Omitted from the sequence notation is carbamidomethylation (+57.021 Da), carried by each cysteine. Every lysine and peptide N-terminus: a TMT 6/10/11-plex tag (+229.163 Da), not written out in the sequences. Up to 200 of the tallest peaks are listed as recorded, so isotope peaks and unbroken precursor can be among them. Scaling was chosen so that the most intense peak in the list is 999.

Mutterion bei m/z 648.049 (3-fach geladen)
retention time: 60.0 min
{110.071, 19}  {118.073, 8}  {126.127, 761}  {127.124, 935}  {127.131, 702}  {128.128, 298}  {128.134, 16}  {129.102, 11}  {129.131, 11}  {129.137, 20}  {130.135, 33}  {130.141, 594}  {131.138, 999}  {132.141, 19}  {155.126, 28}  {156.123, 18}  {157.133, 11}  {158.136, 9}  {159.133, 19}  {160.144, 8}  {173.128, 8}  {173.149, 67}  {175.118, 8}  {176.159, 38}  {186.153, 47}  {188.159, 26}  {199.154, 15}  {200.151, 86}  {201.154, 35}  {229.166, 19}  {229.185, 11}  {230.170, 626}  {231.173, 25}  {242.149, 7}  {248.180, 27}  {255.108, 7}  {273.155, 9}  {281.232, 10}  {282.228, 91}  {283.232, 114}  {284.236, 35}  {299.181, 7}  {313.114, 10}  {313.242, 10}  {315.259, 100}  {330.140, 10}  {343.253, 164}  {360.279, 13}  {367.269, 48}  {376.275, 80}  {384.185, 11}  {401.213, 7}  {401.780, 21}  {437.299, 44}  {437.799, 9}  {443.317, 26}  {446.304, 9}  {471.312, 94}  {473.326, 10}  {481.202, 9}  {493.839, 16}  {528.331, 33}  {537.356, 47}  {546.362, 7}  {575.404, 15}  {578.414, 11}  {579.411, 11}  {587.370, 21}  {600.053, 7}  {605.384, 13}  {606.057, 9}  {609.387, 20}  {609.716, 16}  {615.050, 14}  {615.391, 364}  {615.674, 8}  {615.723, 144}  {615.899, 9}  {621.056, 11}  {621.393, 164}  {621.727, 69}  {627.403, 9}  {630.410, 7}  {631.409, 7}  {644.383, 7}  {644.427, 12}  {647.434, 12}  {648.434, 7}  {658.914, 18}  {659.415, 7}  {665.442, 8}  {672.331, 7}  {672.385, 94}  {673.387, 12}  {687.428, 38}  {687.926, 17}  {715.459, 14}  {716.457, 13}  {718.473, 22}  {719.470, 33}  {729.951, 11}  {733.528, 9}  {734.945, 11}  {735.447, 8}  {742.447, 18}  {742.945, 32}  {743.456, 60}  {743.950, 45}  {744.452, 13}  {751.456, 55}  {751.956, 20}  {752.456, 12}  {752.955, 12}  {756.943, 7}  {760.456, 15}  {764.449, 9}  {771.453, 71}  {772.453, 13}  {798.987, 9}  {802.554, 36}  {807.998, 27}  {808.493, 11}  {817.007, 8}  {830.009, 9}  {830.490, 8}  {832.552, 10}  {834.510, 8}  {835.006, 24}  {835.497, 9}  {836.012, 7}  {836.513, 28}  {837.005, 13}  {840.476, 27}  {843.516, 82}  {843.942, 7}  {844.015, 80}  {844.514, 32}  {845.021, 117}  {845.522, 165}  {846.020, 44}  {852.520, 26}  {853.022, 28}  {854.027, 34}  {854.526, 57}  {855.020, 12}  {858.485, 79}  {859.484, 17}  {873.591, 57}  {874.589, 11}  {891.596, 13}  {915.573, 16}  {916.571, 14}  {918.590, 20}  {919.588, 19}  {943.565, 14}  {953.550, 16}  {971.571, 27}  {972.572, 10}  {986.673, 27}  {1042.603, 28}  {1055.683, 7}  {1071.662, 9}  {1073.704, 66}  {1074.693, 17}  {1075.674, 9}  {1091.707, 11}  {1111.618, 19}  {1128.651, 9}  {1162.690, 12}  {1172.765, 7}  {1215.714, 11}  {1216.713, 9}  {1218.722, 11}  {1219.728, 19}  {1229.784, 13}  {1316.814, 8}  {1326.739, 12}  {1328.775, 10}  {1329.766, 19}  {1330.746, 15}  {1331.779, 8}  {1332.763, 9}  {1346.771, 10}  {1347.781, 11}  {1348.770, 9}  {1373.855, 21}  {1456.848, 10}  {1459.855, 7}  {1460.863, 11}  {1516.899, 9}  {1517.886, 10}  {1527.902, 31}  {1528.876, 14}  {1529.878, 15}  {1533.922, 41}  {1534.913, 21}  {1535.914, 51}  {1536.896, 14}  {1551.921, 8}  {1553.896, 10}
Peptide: LQGSGVSLAS[Phospho]KK (prob. 99%)
PTMs: phosphorylation on S10
Calculated mass: 1941.1269 Da
Matched intensity: 70%
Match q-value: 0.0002
Measured neutral mass: 1941.125 Da
Residues whose order the peaks leave open: S4-G5
Ions assigned: 376.28 -> y1; 733.53 -> y2; 367.27 -> y2++; 343.25 -> b1; 471.31 -> b2; 528.33 -> b3; 672.39 -> b5; 771.45 -> b6; 858.49 -> b7; 971.57 -> b8; 1042.60 -> b9; 802.55 -> y3-H3PO4; 401.78 -> y3-H3PO4++; 873.59 -> y4-H3PO4; 437.30 -> y4-H3PO4++; 986.67 -> y5-H3PO4; 493.84 -> y5-H3PO4++; 1073.70 -> y6-H3PO4; 537.36 -> y6-H3PO4++; 1172.77 -> y7-H3PO4; 1229.78 -> y8-H3PO4; 1316.81 -> y9-H3PO4; 658.91 -> y9-H3PO4++; 1373.86 -> y10-H3PO4; 687.43 -> y10-H3PO4++; 751.46 -> y11-H3PO4++; 840.48 -> b7-H2O; 953.55 -> b8-H2O; 1111.62 -> b10-H3PO4; 734.95 -> b11-H3PO4++; 315.26 -> a1; 443.32 -> a2; 743.46 -> a6; 830.49 -> a7; 615.39 -> p-H3PO4+++; 330.14 -> int. QGSG; 230.17 -> tag ion; 126.13 -> reporter; 127.12 -> reporter; 127.13 -> reporter; 128.13 -> reporter; 128.13 -> reporter; 129.13 -> reporter; 129.14 -> reporter; 130.14 -> reporter; 130.14 -> reporter; 131.14 -> reporter; 132.14 -> reporter isotope; 231.17 -> tag ion isotope; 437.80 -> y4-H3PO4++ isotope; 615.72 -> p-H3PO4+++ isotope; 659.42 -> y9-H3PO4++ isotope; 673.39 -> b5 isotope; 687.93 -> y10-H3PO4++ isotope; 735.45 -> b11-H3PO4++ isotope; 751.96 -> y11-H3PO4++ isotope; 752.46 -> y11-H3PO4++ 2nd isotope; 752.96 -> y11-H3PO4++ 3rd isotope; 772.45 -> b6 isotope; 859.48 -> b7 isotope; 874.59 -> y4-H3PO4 isotope; 972.57 -> b8 isotope

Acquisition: The sample is from Homo sapiens. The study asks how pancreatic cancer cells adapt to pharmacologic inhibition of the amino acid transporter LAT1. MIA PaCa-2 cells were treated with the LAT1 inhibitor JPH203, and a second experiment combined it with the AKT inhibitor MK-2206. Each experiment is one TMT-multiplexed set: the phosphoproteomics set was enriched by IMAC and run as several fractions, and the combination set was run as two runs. The proteins underwent trypsin digestion. The instrument in this experiment was Q Exactive.